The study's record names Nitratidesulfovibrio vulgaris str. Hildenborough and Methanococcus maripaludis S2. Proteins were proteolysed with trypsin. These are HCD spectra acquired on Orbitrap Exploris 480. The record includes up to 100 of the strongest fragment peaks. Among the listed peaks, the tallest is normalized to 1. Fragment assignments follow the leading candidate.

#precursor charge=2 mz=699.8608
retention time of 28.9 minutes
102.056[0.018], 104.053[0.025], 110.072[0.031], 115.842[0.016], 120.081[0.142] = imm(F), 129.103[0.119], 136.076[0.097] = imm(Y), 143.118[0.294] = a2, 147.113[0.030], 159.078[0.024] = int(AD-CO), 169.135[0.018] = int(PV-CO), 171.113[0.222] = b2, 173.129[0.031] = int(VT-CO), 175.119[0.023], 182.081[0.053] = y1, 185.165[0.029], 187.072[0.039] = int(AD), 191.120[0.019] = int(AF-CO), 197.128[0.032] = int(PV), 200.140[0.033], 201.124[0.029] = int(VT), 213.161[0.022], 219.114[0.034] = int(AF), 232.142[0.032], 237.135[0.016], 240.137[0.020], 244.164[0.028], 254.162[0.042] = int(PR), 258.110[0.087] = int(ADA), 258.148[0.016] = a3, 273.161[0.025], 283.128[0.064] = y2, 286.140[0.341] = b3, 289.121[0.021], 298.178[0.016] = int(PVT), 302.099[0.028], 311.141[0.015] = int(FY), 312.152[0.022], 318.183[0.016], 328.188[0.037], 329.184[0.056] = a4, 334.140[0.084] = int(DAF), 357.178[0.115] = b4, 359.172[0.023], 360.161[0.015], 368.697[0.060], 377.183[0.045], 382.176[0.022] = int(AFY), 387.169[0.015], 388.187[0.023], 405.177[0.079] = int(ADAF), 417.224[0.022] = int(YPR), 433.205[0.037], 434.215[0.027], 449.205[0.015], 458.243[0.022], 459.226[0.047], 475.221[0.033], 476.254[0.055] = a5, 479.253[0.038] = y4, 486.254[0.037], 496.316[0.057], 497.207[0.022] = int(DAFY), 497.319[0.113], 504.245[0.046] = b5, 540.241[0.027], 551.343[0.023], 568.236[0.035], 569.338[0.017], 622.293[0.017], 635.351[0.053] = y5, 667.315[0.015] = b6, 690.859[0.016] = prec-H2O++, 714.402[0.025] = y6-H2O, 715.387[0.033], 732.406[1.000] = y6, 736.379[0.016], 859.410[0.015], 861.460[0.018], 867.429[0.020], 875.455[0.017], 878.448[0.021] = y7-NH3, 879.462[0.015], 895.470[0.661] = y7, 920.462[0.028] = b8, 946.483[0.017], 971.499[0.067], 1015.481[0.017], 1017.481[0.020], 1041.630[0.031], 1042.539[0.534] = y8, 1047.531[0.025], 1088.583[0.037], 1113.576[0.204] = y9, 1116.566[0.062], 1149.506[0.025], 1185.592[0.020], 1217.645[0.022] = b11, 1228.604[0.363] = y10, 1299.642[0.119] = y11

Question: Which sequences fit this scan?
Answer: VADAFYPRPVTY, probability 99%

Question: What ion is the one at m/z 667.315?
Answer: The annotation at m/z 667.315 is b6, which stands for the first 6 residues (VADAFY), charge 1+.

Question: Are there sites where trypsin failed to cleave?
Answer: No.

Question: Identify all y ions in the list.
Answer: y1, y2, y4, y5, y6, y7, y8, y9, y10 and y11.